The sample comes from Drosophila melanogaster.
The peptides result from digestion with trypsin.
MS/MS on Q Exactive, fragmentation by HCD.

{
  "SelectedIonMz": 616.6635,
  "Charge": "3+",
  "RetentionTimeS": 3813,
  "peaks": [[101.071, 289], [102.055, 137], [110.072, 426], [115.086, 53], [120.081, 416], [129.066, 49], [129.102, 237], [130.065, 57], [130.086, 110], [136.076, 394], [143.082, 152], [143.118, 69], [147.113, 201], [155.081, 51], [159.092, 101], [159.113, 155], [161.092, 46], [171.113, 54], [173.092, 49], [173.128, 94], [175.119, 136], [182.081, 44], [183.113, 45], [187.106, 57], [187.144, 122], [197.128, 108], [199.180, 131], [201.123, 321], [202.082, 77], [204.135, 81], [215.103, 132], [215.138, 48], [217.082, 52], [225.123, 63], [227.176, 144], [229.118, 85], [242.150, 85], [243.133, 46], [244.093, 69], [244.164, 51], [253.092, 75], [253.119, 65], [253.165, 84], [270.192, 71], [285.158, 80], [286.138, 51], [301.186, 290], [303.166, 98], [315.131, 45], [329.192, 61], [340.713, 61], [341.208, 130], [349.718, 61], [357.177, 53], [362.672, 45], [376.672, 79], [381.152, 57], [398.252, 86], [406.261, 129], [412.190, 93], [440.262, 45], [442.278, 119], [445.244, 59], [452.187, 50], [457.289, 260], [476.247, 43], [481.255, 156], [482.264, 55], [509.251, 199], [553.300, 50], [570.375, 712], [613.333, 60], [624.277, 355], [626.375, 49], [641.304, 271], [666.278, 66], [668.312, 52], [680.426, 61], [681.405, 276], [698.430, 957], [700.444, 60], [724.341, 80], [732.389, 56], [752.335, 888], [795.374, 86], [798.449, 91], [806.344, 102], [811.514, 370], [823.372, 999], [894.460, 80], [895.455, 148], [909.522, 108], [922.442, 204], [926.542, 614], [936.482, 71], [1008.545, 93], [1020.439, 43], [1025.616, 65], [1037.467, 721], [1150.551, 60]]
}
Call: [Gln->pyro-Glu]-QLFHDQAVDIQIRPGK
Certainty: very strong
Modified residues: cyclisation to pyroglutamate on the N-terminus; Error: -0.2 ppm; From protein: GH03795p (Dmel\CG18178, Q9VT38); Organism: Drosophila melanogaster; Precursor neutral mass: 1846.969 Da; Order not shown by the fragments: Q1-L2, F3-H4
Identified fragments: 101.071 is imm Q, 110.072 is imm H, 120.081 is imm F, 129.102 is y1-H2O, 130.086 is y1-NH3, 143.118 is int AV-CO, 147.113 is y1, 155.081 is int PG, 171.113 is int AV, 187.106 is y2-NH3, 197.128 is a2, 201.123 is int DI-CO, 204.135 is y2, 215.103 is int VD, 225.123 is b2, 229.118 is int DI, 242.150 is int IQ, 244.093 is int DQ, 253.092 is int HD, 270.192 is int IR, 286.138 is int AVD, 301.186 is y3, 315.131 is int DQA, 341.208 is y6-NH3++, 349.718 is y6++, 357.177 is int DIQ, 376.672 is b6++, 381.152 is int HDQ, 398.252 is int QIR, 406.261 is y7++, 412.190 is b7++, 440.262 is y4-NH3, 452.187 is int HDQA, 457.289 is y4, 481.255 is a4, 509.251 is b4, 570.375 is y5, 624.277 is b5, 681.405 is y6-NH3, 698.430 is y6, 724.341 is a6, 752.335 is b6, 795.374 is a7, 806.344 is b7-NH3, 811.514 is y7, 823.372 is b7, 909.522 is y8-NH3, 922.442 is b8, 926.542 is y8, 1020.439 is b9-NH3, 1025.616 is y9, 1037.467 is b9, 1150.551 is b10